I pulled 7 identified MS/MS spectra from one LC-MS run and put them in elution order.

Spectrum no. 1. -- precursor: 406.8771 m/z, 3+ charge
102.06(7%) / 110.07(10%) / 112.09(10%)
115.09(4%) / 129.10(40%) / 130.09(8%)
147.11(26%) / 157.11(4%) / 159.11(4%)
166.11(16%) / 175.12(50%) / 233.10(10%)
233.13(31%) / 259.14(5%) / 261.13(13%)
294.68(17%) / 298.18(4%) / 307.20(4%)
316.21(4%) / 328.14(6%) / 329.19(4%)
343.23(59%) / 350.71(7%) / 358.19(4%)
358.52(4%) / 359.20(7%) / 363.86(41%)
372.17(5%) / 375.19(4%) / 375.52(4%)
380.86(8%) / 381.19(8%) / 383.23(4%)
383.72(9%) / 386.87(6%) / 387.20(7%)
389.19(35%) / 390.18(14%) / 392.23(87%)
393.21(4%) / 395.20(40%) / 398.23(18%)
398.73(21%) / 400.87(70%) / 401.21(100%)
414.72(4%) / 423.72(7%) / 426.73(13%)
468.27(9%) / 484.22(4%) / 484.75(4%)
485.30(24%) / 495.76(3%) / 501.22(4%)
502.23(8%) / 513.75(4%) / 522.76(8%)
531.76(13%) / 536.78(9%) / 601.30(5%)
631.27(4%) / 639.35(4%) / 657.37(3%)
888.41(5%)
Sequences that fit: {"ESREEKERR": "99%"}
Backbone bonds with an ion: 6 of 8; Order not shown by the fragments: S2-R3, K6-E7
Identified fragments:
* 102.06 = a1+
* 112.09 = Imm-R-NH3
* 157.11 = y1-H2O+
* 166.11 = y2++
* 175.12 = y1+
* 294.68 = y4++
* 359.20 = y5++
* 363.86 = y8+++
* 400.87 = precursor-H2O+++
* 401.21 = precursor-NH3+++
* 414.72 = y6-H2O++
* 423.72 = y6++
* 484.22 = b4-H2O+
* 502.23 = b4+
* 513.75 = b8-H2O++
* 522.76 = b8++
* 536.78 = y8-NH3++
* 631.27 = b5+
* 888.41 = b7+

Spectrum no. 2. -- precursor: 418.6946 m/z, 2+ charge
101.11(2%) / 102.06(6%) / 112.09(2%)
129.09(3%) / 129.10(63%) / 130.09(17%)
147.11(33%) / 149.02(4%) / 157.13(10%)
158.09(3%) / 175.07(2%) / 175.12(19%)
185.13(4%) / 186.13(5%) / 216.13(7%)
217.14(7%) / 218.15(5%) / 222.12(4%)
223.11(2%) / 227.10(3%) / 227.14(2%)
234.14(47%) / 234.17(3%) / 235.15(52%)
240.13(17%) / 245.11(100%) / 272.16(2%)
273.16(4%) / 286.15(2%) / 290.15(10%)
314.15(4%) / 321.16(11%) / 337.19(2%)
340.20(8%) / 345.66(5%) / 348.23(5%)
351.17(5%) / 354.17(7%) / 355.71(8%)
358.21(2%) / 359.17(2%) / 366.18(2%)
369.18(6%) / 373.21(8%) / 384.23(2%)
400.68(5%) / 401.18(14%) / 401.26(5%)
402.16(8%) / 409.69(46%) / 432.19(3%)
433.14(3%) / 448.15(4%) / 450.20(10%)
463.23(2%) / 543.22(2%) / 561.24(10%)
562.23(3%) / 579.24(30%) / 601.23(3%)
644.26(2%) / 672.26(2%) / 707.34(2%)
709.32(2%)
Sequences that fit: {"EKEECAK": "99%"}
Backbone bonds with an ion: 6 of 6; Order not shown by the fragments: none
Identified fragments:
* 101.11 = Imm-K
* 102.06 = a1+
* 129.10 = y1-H2O+
* 130.09 = y1-NH3+
* 147.11 = y1+
* 218.15 = y2+
* 240.13 = b2-H2O+
* 321.16 = y3+
* 345.66 = y6-NH3++
* 354.17 = y6++
* 369.18 = b3-H2O+
* 409.69 = precursor-H2O++
* 432.19 = y4-H2O+
* 433.14 = int. EECA
* 450.20 = y4+
* 561.24 = y5-H2O+
* 579.24 = y5+
* 601.23 = b5-H2O+
* 672.26 = b6-H2O+
* 707.34 = y6+

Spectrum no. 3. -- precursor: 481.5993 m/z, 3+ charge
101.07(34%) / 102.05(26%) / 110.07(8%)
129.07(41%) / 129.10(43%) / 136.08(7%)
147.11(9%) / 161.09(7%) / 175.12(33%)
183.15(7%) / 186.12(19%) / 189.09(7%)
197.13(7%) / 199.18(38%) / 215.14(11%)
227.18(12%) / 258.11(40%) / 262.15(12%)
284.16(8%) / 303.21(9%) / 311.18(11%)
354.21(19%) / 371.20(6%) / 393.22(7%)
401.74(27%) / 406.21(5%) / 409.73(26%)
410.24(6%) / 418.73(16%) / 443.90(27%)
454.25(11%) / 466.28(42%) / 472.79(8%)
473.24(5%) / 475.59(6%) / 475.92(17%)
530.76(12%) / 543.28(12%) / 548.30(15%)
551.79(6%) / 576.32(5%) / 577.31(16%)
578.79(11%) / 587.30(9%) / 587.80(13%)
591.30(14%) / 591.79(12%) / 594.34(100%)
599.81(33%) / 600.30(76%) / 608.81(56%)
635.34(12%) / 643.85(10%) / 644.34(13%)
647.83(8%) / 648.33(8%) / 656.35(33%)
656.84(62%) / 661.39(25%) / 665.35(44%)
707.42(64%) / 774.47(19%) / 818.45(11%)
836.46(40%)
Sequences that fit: {"ILNANDRVRESR": "99%"}
Backbone bonds with an ion: 6 of 11; Order not shown by the fragments: A4-D6, R7-E10
Identified fragments:
* 102.05 = Imm-E
* 175.12 = y1+
* 199.18 = a2+
* 227.18 = b2+
* 262.15 = y2+
* 393.22 = y6-NH3++
* 401.74 = y6++
* 406.21 = y10+++
* 443.90 = y11+++
* 475.59 = precursor-H2O+++
* 475.92 = precursor-NH3+++
* 543.28 = y9-NH3++
* 551.79 = y9++
* 599.81 = y10-H2O++
* 600.30 = y10-NH3++
* 608.81 = y10++
* 656.35 = y11-H2O++
* 656.84 = y11-NH3++
* 665.35 = y11++

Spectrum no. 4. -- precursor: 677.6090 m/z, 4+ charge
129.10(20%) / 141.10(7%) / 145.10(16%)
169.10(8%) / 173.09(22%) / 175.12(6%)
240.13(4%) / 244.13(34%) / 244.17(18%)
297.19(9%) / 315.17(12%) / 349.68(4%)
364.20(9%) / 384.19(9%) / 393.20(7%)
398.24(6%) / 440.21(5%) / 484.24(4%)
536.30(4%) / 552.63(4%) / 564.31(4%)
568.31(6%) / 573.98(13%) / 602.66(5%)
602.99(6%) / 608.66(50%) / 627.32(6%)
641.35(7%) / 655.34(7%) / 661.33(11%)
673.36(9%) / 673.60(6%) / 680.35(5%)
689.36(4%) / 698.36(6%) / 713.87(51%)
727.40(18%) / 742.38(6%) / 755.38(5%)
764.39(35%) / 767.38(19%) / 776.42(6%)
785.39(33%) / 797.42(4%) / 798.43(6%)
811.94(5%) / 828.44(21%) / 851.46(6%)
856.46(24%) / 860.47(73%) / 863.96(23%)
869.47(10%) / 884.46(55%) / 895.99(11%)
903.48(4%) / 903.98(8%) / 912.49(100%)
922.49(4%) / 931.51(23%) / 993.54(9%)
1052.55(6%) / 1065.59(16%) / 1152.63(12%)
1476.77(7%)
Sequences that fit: {"AAARQEASVPAKTPEELQQEELRR": "90%"}
Backbone bonds with an ion: 11 of 23; Order not shown by the fragments: A1-E6, P14-E16, L17-E21, L22-R23
Identified fragments:
* 141.10 = int. PA-CO
* 169.10 = int. PA
* 175.12 = y1+
* 297.19 = int. PAK
* 349.68 = b7++
* 384.19 = b8-H2O++
* 393.20 = b8++
* 536.30 = y8++
* 552.63 = y13+++
* 608.66 = y15+++
* 627.32 = b6+
* 641.35 = b13++
* 673.36 = precursor-NH3++++
* 673.60 = precursor-NH3++++ isotope
* 680.35 = b7-H2O+
* 698.36 = b7+
* 713.87 = y11++
* 755.38 = b21+++
* 764.39 = y12++
* 767.38 = b8-H2O+
* 785.39 = b8+
* 828.44 = y13++
* 856.46 = a9+
* 863.96 = y14++
* 884.46 = b9+
* 903.48 = y15-H2O++
* 903.98 = y15-NH3++
* 912.49 = y15++
* 1052.55 = b11+

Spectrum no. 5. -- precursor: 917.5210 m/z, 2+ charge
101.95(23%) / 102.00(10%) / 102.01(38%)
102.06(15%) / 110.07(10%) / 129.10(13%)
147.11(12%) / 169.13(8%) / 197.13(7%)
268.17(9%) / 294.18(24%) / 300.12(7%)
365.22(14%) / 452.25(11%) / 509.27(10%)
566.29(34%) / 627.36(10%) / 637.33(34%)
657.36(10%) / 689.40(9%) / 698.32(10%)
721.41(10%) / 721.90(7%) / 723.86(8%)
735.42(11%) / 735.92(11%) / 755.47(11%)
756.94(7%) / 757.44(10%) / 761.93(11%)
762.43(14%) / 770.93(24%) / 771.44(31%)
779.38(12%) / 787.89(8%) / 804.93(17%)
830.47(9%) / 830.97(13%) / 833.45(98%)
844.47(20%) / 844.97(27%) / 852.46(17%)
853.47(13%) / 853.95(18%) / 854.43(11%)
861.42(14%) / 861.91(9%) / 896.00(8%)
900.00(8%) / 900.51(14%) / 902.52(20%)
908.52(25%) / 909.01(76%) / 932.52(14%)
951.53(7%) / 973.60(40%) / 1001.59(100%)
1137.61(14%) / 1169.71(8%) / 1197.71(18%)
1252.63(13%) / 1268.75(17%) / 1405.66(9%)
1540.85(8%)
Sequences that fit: {"RATIANKFVPVAGGSAFK": "99%"}
Backbone bonds with an ion: 10 of 17; Order not shown by the fragments: R1-N6, K7-F8, P10-V11
Identified fragments:
* 129.10 = y1-H2O+
* 147.11 = y1+
* 169.13 = int. VP-CO
* 197.13 = int. VP
* 268.17 = int. PVA
* 294.18 = y2+
* 365.22 = y3+
* 452.25 = y4+
* 509.27 = y5+
* 566.29 = y6+
* 627.36 = b6+
* 637.33 = y7+
* 735.42 = b15++
* 735.92 = b15++ isotope
* 761.93 = b16-H2O++
* 762.43 = b16-H2O++ isotope
* 770.93 = b16++
* 771.44 = b16++ isotope
* 830.47 = y17-H2O++
* 830.97 = y17-H2O++ isotope
* 833.45 = y9+
* 844.47 = b17++
* 844.97 = b17++ isotope
* 902.52 = b8+
* 908.52 = precursor-H2O++
* 909.01 = precursor-NH3++
* 932.52 = y10+
* 973.60 = a9+
* 1001.59 = b9+
* 1169.71 = a11+
* 1197.71 = b11+
* 1268.75 = b12+
* 1540.85 = b16+

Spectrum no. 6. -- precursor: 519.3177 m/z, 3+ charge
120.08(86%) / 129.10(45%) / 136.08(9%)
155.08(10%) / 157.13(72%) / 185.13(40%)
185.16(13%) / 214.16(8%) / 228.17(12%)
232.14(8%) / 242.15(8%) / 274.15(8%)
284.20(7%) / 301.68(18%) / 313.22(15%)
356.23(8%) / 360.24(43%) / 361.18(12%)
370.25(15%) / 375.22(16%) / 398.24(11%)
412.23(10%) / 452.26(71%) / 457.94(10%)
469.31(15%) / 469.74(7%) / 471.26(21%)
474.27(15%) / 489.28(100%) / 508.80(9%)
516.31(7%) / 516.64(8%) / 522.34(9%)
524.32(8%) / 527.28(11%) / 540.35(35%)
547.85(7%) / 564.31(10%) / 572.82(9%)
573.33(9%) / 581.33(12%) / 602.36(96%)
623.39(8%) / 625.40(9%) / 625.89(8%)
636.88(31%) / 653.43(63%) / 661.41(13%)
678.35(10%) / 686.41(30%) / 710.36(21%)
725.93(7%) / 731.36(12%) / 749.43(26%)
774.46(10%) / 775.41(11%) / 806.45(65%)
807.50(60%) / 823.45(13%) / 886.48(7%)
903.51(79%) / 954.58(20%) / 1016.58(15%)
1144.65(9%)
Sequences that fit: {"ALVKQLPGFLEGRK": "99%"}
Backbone bonds with an ion: 10 of 13; Order not shown by the fragments: A1-L2, G12-K14
Identified fragments:
* 120.08 = Imm-F
* 129.10 = y1-H2O+
* 155.08 = int. PG
* 157.13 = a2+
* 185.13 = b2+
* 214.16 = int. QL-CO
* 228.17 = int. VK
* 242.15 = int. QL
* 284.20 = b3+
* 301.68 = y5++
* 356.23 = int. VKQ
* 360.24 = y3+
* 370.25 = int. KQL
* 375.22 = y6++
* 452.26 = y8++
* 457.94 = y12+++
* 469.31 = int. LVKQ
* 489.28 = y4+
* 508.80 = y9++
* 522.34 = b5-H2O+
* 540.35 = b5+
* 564.31 = y10-NH3++
* 572.82 = y10++
* 573.33 = y10++ isotope
* 602.36 = y5+
* 636.88 = y11++
* 653.43 = b6+
* 686.41 = y12++
* 749.43 = y6+
* 806.45 = y7+
* 886.48 = y8-NH3+
* 903.51 = y8+
* 954.58 = b9+
* 1144.65 = y10+

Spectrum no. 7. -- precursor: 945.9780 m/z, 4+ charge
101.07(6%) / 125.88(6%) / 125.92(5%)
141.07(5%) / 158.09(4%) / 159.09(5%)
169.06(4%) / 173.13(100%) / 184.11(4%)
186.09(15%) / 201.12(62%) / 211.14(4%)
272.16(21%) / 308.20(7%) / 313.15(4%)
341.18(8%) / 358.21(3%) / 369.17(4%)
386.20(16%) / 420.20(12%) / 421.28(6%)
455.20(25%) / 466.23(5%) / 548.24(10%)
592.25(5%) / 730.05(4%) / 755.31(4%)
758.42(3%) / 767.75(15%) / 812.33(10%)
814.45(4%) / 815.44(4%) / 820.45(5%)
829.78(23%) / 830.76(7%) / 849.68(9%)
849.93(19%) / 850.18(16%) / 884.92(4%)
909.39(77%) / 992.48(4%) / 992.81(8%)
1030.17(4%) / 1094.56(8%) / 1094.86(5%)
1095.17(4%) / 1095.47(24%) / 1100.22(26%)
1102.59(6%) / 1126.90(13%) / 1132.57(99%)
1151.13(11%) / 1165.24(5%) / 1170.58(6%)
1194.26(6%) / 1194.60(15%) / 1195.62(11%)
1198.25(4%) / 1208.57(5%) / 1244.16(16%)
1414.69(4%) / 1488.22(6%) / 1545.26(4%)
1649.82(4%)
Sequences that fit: {"TVANPPLIFNVNWFRKDKNGNFIWPGYGDNMR": "90%"}
Backbone bonds with an ion: 14 of 31; Order not shown by the fragments: T1-V2, P6-L7, N10-D17, K18-I23, G28-D29, N30-R32
Identified fragments:
* 158.09 = y1-NH3+
* 159.09 = Imm-W
* 173.13 = a2+
* 186.09 = int. AN
* 201.12 = b2+
* 211.14 = int. PL
* 272.16 = b3+
* 308.20 = int. PPL
* 358.21 = a4+
* 369.17 = b4-NH3+
* 386.20 = b4+
* 420.20 = y3+
* 421.28 = int. PPLI
* 455.20 = y8++
* 466.23 = b5-NH3+
* 548.24 = y9++
* 592.25 = y5+
* 755.31 = y6+
* 812.33 = y7+
* 884.92 = y15++
* 909.39 = y8+
* 992.48 = y24+++
* 992.81 = y24+++ isotope
* 1030.17 = y25+++
* 1095.47 = y9+
* 1100.22 = y27+++
* 1132.57 = y28+++
* 1170.58 = y29+++
* 1194.26 = y30+++
* 1194.60 = y30+++ isotope
* 1414.69 = y23++
* 1488.22 = y24++
* 1649.82 = y27++

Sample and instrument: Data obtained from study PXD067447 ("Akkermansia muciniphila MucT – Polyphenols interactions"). Species: Akkermansia muciniphila ATCC BAA-835. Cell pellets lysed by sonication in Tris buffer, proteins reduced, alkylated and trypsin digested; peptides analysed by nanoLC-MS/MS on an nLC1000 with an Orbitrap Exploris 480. Conditions of this sample: strain: MucT (ATCC BAA-835); material: cells; medium: basal medium; treatment: vehicle control; time: 21 h. Protein cleavage by trypsin. The mass spectrometer used was Orbitrap Exploris 480, with HCD as the fragmentation method.